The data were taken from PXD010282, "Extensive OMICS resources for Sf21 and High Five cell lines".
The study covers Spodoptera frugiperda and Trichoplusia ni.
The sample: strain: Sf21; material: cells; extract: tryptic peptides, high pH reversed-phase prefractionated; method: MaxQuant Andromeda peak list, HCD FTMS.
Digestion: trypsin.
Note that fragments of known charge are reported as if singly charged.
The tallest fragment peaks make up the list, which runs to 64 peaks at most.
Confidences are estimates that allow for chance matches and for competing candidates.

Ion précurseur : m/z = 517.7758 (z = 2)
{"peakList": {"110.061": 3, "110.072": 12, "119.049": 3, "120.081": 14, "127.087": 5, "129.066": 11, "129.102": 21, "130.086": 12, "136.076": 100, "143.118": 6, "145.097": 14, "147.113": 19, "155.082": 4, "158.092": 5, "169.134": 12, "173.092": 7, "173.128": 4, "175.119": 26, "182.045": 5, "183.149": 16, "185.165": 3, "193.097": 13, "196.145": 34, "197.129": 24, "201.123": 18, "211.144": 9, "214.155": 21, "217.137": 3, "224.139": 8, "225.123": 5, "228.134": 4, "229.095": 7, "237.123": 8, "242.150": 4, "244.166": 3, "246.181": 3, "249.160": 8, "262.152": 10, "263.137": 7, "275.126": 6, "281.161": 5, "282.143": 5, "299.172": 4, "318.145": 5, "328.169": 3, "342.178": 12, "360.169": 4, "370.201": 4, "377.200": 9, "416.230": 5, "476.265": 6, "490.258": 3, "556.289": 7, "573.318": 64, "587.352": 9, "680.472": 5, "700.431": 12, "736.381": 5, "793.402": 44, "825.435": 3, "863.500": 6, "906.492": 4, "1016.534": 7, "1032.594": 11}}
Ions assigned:
y1 175.119
y3 377.200
y4 476.265
y5 573.318
y6 736.381
y7 793.402
y8 906.492
b2 242.150
b3 299.172
y1-NH3 158.092
y3-NH3 360.169
y5-NH3 556.289
b2-H2O 224.139
b2-NH3 225.123
b3-H2O 281.161
b3-NH3 282.143
a2 214.155
internal-PV-CO 169.134
internal-PV 197.129
internal-GYP 318.145
internal-PVM 328.169
imm Y 136.076
Candidate: QIGYPVMAR (near certain, 99%)
Modified residues: none
Molecular formula: C46H75N13O12S
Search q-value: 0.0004
Residues whose order the peaks leave open: M7-A8